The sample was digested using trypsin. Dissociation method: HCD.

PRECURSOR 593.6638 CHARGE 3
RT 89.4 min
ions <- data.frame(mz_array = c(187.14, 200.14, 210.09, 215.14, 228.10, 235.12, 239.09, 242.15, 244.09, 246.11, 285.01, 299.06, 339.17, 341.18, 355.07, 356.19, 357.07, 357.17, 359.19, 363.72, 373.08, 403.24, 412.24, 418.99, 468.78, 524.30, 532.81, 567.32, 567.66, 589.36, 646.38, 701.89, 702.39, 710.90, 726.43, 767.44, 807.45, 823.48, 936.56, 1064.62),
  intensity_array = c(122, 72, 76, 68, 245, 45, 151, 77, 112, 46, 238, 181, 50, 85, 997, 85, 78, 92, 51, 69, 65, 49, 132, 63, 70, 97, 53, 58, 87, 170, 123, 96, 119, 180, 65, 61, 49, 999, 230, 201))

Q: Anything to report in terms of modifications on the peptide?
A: Yes, the peptide has carbamylation on the N-terminus.

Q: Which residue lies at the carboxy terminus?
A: That is arginine (R).

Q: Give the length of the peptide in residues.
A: It has 15 residues.

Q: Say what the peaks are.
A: int TI-CO at 187.14, int TI at 215.14, b2-H2O at 228.10, int PH at 235.12, int IQ at 242.15, int EN at 244.09, b2 at 246.11, int IEN-H2O at 339.17, b3-H2O at 341.18, int NIQ at 356.19, int IEN at 357.17, b3 at 359.19, y6²⁺ at 363.72, y7-H2O²⁺ at 403.24, y7²⁺ at 412.24, y8²⁺ at 468.78, y9-NH3²⁺ at 524.30, y9²⁺ at 532.81, y5 at 589.36, y11²⁺ at 646.38, y12-H2O²⁺ at 701.89, y12-H2O²⁺ 13C at 702.39, y12²⁺ at 710.90, y6 at 726.43, y13²⁺ at 767.44, y7 at 823.48, y8 at 936.56, y9 at 1064.62

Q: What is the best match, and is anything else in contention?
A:
1. [Carbamyl]-TTIENIQLPHTLLSR [confident, 99%]

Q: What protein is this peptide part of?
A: DNA replication licensing factor MCM4 (MCM4, P33991), residues 629 to 643.

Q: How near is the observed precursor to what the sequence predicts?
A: Error in ppm: +0.5 (calculated m/z 593.6635).

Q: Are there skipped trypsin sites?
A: No missed cleavages.